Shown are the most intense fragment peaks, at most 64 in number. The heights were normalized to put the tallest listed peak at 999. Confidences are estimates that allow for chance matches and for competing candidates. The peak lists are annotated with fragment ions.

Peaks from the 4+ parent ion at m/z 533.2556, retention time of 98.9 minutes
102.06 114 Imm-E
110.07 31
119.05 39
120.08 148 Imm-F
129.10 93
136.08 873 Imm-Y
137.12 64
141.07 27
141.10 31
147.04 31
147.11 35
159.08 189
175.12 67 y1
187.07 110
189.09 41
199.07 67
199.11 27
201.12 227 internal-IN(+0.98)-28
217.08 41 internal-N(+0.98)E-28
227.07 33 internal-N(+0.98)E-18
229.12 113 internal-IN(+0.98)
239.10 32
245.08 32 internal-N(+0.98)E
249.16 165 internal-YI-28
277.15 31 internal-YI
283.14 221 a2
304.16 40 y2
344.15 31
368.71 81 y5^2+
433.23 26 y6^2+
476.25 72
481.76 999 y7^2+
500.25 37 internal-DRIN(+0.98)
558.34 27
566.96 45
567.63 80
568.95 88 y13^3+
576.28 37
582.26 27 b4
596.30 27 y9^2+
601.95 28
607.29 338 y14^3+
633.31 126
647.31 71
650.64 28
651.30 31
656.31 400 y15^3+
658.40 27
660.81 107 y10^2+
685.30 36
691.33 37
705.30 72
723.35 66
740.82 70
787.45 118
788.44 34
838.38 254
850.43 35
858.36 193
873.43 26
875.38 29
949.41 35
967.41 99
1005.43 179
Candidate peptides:
1) YFDRIN(+0.98)ENDPEYIRER - medium, 75%
2) YFDRINENDPEYIRER with an M+1 precursor - very low, 20%
Either deamidation, or the instrument picked a heavier isotope.

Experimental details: The biological material was derived from Homo sapiens. Sample conditions: material: FFPE prostate tissue; extract: whole cell protein extract; method: super-SILAC spike-in, SAX fractionation, Q Exactive. Proteins were subjected to digestion with trypsin. Fragmentation by HCD.